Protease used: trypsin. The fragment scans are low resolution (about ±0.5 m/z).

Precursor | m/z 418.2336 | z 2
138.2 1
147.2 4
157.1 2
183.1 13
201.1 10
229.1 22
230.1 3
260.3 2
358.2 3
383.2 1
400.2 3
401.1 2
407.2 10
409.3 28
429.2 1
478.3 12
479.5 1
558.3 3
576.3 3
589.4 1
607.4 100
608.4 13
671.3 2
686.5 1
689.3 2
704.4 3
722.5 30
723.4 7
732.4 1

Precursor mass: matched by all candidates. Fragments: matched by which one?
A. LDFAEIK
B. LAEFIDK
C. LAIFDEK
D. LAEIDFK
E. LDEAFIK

E

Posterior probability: 99%
Assignments: 147.2 y_1; 260.3 y_2; 407.2 y_3; 478.3 y_4; 607.4 y_5; 722.5 y_6; 229.1 b_2; 358.2 b_3; 429.2 b_4; 576.3 b_5; 704.4 y_6-18; 558.3 b_5-18; 201.1 a_2; 409.3 parent-18^2; 479.5 y_4+i; 608.4 y_5+i; 723.4 y_6+i